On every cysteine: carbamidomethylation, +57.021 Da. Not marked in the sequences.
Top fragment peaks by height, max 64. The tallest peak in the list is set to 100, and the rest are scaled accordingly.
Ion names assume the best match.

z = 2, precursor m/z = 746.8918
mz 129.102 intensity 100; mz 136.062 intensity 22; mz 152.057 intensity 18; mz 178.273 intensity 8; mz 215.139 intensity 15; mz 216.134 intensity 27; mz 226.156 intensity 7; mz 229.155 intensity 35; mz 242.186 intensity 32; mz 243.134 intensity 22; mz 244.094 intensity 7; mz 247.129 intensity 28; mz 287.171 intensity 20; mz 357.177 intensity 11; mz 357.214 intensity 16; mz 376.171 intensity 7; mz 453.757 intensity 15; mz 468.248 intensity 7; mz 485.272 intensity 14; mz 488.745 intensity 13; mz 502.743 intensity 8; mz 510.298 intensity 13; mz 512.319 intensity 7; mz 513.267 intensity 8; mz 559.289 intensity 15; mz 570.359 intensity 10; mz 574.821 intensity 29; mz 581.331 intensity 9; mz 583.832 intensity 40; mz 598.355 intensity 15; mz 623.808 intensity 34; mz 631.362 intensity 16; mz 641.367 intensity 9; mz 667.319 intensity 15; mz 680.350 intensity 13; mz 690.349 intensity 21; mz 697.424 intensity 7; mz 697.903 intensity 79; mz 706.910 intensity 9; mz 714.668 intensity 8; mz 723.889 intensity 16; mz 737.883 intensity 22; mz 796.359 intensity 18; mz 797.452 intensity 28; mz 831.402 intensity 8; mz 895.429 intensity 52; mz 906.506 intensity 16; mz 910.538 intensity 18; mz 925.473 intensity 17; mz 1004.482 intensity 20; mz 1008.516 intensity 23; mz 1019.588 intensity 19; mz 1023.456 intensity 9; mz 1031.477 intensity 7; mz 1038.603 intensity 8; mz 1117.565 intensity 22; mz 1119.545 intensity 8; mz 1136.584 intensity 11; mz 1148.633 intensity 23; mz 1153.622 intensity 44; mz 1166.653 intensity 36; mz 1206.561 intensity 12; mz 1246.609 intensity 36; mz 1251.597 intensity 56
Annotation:
697.903  precursor-H3PO4^2
1251.597  y10
895.429  y7
1153.622  y10-H3PO4
583.832  b10-H3PO4^2
1246.609  b10-H2O
1166.653  b10-H3PO4
229.155  y2
623.808  b10-H2O^2
242.186  b2
797.452  y7-H3PO4
1008.516  y8
737.883  precursor-H2O^2
690.349  y11^2
910.538  y8-H3PO4
796.359  y6
357.214  b3
667.319  y5
598.355  b5
485.272  b4
357.177  int(DQI)
570.359  a5
581.331  b5-NH3
641.367  y11-H3PO4^2
1038.603  y9-H3PO4
1119.545  y9-NH3
697.424  b6
244.094  int(DQ)
468.248  b4-NH3
Peptide: LKDQIVETRT(+79.97)PI
Assignment confidence: 85%
Alternatives: LKDQIVET(+79.97)RTPI - 15%
These differ only in where the modification sits.
Precursor error: -0.5 ppm | Cleavages seen: 8 of 11 | Residues the ladder does not order: T8-T10, P11-I12

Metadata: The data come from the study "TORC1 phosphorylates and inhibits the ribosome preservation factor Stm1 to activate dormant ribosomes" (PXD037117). Species in the dataset: Saccharomyces cerevisiae and Homo sapiens. Spectra were acquired on Orbitrap Fusion Lumos.